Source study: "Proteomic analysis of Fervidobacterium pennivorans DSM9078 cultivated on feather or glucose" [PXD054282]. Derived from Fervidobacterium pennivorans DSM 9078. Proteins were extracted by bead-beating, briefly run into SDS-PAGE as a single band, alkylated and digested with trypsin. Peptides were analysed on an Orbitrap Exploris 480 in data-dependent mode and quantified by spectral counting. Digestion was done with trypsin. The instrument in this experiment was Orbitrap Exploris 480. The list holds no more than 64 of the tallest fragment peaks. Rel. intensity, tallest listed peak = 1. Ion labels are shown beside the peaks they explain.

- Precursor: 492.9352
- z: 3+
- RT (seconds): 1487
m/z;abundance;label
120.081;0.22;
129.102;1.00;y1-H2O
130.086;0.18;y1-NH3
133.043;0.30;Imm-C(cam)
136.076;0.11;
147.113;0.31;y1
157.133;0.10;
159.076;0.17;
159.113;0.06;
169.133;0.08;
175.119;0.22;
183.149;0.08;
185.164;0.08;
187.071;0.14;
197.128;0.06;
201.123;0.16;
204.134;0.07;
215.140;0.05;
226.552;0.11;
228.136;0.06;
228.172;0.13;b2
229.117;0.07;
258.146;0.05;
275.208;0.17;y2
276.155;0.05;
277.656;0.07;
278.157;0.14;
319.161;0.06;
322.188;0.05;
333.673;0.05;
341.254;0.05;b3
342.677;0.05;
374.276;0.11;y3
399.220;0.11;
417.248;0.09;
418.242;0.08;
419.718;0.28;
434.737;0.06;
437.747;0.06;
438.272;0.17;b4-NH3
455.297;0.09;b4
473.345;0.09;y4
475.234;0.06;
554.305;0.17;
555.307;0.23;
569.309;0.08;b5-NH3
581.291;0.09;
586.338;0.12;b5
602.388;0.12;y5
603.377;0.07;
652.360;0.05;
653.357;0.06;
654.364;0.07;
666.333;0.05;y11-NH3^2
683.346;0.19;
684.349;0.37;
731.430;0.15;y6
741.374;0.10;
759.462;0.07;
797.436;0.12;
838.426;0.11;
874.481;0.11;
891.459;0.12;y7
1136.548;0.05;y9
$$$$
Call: KVINMC[Carbamidomethyl]EEVVKK 0.99
Chemical formula: C63H113N17O19S2 | Theoretical neutral mass: 1475.7840 Da | Explained intensity: 40% | Backbone bonds with an ion: 10 of 11 | Taxon: Fervidobacterium pennivorans | Residues the ladder does not order: K1-V2